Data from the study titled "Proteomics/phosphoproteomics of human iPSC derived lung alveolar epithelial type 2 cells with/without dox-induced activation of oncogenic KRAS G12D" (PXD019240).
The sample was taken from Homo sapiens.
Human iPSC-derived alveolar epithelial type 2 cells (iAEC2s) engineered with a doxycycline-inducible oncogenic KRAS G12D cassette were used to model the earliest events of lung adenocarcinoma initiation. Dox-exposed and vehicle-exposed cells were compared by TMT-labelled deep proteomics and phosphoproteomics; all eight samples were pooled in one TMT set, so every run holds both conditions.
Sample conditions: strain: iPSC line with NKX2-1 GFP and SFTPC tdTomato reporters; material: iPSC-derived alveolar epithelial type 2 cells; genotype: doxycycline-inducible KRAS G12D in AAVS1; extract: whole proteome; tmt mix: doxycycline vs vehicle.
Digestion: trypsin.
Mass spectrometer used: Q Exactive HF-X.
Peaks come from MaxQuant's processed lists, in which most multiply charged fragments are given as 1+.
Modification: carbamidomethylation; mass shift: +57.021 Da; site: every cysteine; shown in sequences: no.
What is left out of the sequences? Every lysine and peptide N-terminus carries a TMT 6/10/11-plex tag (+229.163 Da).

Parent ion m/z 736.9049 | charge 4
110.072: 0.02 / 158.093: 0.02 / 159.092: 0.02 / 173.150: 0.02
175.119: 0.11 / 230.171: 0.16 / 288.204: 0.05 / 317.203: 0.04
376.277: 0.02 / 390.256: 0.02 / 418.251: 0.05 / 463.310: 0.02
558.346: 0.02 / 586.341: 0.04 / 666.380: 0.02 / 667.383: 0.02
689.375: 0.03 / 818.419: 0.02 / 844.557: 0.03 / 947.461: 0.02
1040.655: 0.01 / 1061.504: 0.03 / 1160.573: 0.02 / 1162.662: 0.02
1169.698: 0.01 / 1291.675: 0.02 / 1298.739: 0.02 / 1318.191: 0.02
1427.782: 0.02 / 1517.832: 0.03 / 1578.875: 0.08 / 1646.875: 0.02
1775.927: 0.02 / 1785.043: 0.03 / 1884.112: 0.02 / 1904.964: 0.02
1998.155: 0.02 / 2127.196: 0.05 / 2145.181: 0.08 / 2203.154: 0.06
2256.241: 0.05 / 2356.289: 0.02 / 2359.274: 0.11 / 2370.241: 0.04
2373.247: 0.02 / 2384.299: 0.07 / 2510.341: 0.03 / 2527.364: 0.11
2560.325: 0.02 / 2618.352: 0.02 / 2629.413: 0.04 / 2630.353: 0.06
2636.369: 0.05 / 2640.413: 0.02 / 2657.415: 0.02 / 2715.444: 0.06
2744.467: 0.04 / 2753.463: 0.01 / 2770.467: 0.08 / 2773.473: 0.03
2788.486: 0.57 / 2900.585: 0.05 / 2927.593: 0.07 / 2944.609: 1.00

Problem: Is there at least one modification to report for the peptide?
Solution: Negative.

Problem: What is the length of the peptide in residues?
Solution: 19 residues.

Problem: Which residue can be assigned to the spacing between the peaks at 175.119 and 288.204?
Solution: A residue mass of 113.084, that of leucine or isoleucine (L/I), matches the observed gap of 113.085.

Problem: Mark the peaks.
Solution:
y1	175.119
y2	288.204
y5	689.375
y6	818.419
y7	947.461
y8	1061.504
y9	1160.573
y10	1517.832
y11	1646.875
y12	1775.927
y13	1904.964
y15	2359.274
y17	2527.364
b1	317.203
b2	418.251
b4	586.341
b6	1040.655
b7	1169.698
b8	1298.739
b9	1427.782
b10	1785.043
b11	1884.112
b12	1998.155
b13	2127.196
b14	2256.241
b15	2384.299
b17	2657.415
y1-NH3	158.093
y17-NH3	2510.341
b18-NH3	2753.463
a2	390.256
a4	558.346
a15	2356.289
a17	2629.413
parent	2944.609
immonium W	159.092
cleaved tag	230.171

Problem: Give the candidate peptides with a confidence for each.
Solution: STPAPKEEEKVNEEQWSLR, high

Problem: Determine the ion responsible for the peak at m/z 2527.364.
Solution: m/z 2527.364 corresponds to y17, i.e. the last 17 residues (PAPKEEEKVNEEQWSLR), charge 1+.

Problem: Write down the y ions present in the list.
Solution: y1, y2, y5, y6, y7, y8, y9, y10, y11, y12, y13, y15 and y17.

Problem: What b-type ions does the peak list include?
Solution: b1, b2, b4, b6, b7, b8, b9, b10, b11, b12, b13, b14, b15 and b17.